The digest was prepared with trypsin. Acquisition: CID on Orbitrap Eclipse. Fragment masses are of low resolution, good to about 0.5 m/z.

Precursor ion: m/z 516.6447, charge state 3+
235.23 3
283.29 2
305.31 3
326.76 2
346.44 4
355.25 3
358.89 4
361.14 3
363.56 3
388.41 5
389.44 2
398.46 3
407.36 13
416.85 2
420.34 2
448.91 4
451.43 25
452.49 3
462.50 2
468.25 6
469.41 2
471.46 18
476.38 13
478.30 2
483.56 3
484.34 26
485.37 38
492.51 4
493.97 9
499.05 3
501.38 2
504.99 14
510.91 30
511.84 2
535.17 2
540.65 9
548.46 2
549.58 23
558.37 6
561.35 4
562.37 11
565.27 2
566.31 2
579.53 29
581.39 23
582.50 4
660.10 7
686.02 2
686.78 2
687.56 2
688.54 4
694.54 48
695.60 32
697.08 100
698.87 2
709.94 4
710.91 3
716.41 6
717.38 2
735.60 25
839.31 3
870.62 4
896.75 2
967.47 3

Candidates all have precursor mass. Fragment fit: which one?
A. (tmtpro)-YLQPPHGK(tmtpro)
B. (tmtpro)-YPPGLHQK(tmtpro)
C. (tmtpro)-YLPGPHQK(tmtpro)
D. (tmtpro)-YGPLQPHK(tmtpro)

C. Match counts for b and y ions: 9 for A, 10 for B, 14 for C and 7 for D.

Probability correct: 99%
Identified fragments: y4(2+) (407.36); y1 (451.43); y1 isotope (452.49); b1 (468.25); b1 isotope (469.41); b6-H2O(2+) (476.38); y6(2+) (484.34); b6(2+) (485.37); parent-H2O(3+) (510.91); b7-H2O(2+) or y7(2+) (540.65); b7(2+) (549.58); y2-NH3 (562.37); y2 (579.53); b2 (581.39); b2 isotope (582.50); y3 (716.41); y3 isotope (717.38); b4 (735.60); y5 (870.62)